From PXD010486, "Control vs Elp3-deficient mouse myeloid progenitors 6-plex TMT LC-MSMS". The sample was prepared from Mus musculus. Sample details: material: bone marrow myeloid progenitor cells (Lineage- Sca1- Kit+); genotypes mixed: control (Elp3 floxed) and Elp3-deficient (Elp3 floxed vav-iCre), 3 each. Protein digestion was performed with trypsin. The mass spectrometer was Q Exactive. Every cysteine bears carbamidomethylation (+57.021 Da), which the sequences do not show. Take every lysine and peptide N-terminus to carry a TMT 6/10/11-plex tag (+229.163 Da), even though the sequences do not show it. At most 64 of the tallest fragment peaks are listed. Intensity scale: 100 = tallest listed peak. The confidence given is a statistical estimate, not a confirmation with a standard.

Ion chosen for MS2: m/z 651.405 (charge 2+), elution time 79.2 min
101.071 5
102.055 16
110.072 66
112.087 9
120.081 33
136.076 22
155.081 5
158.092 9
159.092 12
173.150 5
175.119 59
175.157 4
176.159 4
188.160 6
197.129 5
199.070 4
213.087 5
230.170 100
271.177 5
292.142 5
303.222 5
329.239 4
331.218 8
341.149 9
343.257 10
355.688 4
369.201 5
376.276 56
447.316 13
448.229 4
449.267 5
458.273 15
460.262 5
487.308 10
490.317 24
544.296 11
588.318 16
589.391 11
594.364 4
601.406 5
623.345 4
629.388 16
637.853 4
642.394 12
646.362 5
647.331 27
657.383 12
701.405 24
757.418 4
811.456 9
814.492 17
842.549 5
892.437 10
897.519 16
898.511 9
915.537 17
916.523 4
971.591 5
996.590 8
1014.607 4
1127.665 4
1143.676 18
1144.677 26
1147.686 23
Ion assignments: 101.071: immonium Q | 112.087: immonium R-NH3 | 158.092: y1-NH3 | 175.119: y1 | 230.170: cleaved tag | 271.177: y2-NH3 | 303.222: a1 | 331.218: b1 | 460.262: b2 | 588.318: b3 | 601.406: y5 | 642.394: parent-H2O²⁺ | 701.405: b4 | 814.492: b5 | 842.549: y7 | 897.519: b6-H2O | 898.511: b6-NH3 | 915.537: b6 | 971.591: y8 | 996.590: b7-H2O | 1014.607: b7
Proposed sequence: TQ(deam)QLITVLR
ID confidence: very strong
Calculated monoisotopic mass: 1300.7917 Da
Bonds covered: 8 of 8
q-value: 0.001
Protein match: Cathepsin G (Ctsg, P28293)
Position in protein: 85-93
Taxon: Mus musculus